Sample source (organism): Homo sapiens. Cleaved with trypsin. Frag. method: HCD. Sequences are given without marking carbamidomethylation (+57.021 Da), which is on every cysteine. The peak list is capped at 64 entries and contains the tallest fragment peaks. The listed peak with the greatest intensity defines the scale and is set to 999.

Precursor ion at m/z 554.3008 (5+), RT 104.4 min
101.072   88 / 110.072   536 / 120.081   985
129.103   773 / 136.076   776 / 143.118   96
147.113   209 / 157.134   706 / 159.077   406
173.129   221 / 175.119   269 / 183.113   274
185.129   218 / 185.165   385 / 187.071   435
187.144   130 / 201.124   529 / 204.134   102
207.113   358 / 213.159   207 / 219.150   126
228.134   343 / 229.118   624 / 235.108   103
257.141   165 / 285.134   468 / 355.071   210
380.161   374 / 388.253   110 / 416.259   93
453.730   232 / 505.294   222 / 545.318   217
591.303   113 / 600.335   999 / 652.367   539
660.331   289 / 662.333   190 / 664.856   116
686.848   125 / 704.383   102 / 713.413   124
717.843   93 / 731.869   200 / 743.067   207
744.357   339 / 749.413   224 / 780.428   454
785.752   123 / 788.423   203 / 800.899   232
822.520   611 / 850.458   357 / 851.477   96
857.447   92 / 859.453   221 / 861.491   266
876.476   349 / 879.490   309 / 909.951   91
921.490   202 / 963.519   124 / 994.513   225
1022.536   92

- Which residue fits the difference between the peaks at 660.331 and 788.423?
  The spacing comes out at 128.092. That corresponds to lysine (K), residue mass 128.095.

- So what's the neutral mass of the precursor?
  In daltons, 2766.468, from (m/z − 1.00728) × 5.

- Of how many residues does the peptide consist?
  25 residues.

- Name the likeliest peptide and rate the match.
  IDALEKAGQKLIDVNHYAKDEVAAR (secure, 99%)

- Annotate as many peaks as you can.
  101.07 imm(Q), 110.07 imm(H), 136.08 imm(Y), 175.12 y_1, 201.12 a_2, 229.12 b_2, 416.26 y_4, 652.37 b_6-H2O, 660.33 y_6, 686.85 y_12(2+), 744.36 y_13(2+), 780.43 b_8-H2O, 785.75 y_21(3+), 788.42 y_7, 800.90 y_14(2+), 857.45 y_15(2+), 859.45 y_8, 921.49 y_16(2+), 1022.54 y_9

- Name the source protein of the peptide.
  Spectrin alpha chain, non-erythrocytic 1 (SPTAN1, Q13813), residues 628 to 652.

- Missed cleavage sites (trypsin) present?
  3; cleavage was missed after K6, K10 and K19.